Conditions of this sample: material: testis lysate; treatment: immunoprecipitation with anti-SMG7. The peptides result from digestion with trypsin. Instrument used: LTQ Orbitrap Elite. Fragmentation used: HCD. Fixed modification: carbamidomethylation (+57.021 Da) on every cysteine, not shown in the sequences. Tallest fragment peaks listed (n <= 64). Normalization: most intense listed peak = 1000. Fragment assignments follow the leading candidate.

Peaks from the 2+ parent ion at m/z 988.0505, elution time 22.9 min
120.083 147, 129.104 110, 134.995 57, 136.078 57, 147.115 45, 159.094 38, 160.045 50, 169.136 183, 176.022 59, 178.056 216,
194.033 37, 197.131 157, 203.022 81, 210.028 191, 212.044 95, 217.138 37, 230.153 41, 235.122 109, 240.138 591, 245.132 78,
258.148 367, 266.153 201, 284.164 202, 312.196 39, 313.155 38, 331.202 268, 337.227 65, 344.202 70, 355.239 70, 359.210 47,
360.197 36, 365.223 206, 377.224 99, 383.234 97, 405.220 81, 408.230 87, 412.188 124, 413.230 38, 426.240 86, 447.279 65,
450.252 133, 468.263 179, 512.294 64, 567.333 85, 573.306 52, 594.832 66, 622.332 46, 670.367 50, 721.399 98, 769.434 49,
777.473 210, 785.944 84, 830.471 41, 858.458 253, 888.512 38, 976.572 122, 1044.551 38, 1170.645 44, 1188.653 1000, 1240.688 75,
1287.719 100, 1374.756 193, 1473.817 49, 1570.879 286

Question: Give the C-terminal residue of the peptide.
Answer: It is lysine (K).

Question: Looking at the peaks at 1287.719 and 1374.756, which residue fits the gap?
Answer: Gap: 87.037 | Match: serine (S) | Residue mass: 87.032

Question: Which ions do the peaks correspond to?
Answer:
y1 +K	147.115
y3 +PS	331.202
y4 +H	468.263
y5 +V	567.333
y7 +PI	777.473
y9 +AQ	976.572
y11 +PD	1188.653
y11²⁺	594.832
y12 +V	1287.719
y13 +S	1374.756
y14 +V	1473.817
y15 +P	1570.879
y15²⁺	785.944
b3 +GSI	258.148
b4 +F	405.220
y1-H2O	129.104
y4-H2O	450.252
y8-NH3	888.512
y11-H2O	1170.645
b3-H2O	240.138
b7-H2O	670.367
b8-H2O	769.434
a3	230.153
a4	377.224
int. PV-CO	169.136
int. PV	197.131
int. FP-CO	217.138
int. HP	235.122
int. FP	245.132
int. PVS-H2O	266.153
int. PVS	284.164
int. FPV	344.202
int. PVSV	383.234
int. PDAQ	412.188
int. PIVH	447.279
int. PDAQPI	622.332
imm(F)	120.083

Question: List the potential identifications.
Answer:
- GSIFPVSVPDAQPIVHPSK (90%)

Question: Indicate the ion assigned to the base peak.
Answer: That peak, m/z 1188.653, is y11: the last 11 residues (PDAQPIVHPSK), charge 1+.

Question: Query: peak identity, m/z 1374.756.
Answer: The signal at m/z 1374.756 corresponds to y13, namely the last 13 residues (SVPDAQPIVHPSK), charge 1+.

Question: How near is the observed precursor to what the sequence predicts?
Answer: Calculation gives m/z 988.0360, hence an error of +14.7 ppm.